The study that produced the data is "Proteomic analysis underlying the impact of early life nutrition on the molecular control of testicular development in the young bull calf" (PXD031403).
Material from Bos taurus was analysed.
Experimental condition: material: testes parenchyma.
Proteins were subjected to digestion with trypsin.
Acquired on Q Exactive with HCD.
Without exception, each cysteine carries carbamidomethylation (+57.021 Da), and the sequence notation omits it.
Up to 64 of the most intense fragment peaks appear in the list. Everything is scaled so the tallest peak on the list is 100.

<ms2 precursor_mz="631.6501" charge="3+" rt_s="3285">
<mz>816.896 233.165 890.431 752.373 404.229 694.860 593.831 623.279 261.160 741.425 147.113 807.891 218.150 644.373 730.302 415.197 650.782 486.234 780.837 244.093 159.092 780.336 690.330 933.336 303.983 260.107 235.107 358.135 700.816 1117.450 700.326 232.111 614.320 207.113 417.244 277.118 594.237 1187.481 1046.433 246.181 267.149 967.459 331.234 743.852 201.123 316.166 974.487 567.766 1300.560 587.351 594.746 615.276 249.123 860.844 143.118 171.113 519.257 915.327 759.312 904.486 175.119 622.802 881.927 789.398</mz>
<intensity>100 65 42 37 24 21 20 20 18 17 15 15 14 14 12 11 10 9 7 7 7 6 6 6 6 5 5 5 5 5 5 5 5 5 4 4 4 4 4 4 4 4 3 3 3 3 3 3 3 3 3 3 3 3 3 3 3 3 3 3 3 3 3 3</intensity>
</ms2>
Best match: LFEDSDERGTVGGLGNVK
P(correct): 99%
Alternatives: none in contention
Molecular formula: C80H129N23O30
Calculated monoisotopic mass: 1891.9276 Da
Matched intensity: 58%
Bond coverage: 10 of 17
Precursor neutral mass: 1891.928 Da
Annotated peaks:
y1: 147.113
y2: 246.181
y4: 417.244
y6: 587.351
y7: 644.373
y12++: 593.831
y14++: 694.860
y15++: 752.373
y16++: 816.896
y17++: 890.431
b2: 261.160
y16-H2O++: 807.891
a2: 233.165
int(GL-CO): 143.118
int(GL): 171.113
int(TV): 201.123
int(FE-CO): 249.123
int(FE): 277.118